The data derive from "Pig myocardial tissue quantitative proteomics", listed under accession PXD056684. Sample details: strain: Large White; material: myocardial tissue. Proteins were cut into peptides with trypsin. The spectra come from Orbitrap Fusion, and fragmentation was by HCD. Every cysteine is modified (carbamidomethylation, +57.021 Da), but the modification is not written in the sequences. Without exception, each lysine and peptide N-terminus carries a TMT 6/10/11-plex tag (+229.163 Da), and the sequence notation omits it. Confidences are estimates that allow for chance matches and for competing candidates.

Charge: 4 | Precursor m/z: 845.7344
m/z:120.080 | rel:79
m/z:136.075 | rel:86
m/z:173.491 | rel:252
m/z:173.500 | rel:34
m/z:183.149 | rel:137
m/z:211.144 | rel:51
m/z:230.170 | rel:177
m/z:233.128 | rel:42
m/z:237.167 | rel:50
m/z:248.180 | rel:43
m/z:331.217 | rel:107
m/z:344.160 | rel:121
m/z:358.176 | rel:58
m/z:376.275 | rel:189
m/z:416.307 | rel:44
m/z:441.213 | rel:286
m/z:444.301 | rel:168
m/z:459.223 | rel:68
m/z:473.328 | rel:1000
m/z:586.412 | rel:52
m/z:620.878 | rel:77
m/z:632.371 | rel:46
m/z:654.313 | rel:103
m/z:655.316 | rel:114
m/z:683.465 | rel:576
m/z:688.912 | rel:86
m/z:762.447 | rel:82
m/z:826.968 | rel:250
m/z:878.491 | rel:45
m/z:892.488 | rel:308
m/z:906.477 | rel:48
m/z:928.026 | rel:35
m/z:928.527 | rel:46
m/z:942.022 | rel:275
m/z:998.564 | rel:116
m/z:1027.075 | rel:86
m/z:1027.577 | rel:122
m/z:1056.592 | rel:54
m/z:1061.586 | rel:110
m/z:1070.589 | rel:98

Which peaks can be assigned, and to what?
473.328 (y2+), 683.465 (y4+), 892.488 (b11++), 942.022 (b12++), 826.968 (b10++), 376.275 (y1+), 230.170 (cleaved tag), 444.301 (b2+), 183.149 (int IP-CO), 1027.577 (b14++ isotope), 998.564 (b13++), 1061.586 (b15-H2O++), 331.217 (b1+), 1070.589 (b15++), 136.075 (imm. Y), 1027.075 (b14++), 688.912 (b8++), 762.447 (b9++), 120.080 (imm. F), 620.878 (y9++), 459.223 (int PPYT), 358.176 (int PPY), 586.412 (y3+), 211.144 (int IP), 237.167 (y2++), 906.477 (b6+), 632.371 (b7++), 416.307 (a2+)

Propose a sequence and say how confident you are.
TIPYSDKLFEMVLGSPPYTVPLPK - secure

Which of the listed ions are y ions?
y1, y2, y3, y4 and y9.

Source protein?
MICOS complex subunit MIC60 (A0A481C5P1), residues 78 to 101 (not unique: other genes encoding it, 16).

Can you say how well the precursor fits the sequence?
Computed m/z 845.7353, giving -1.1 ppm error.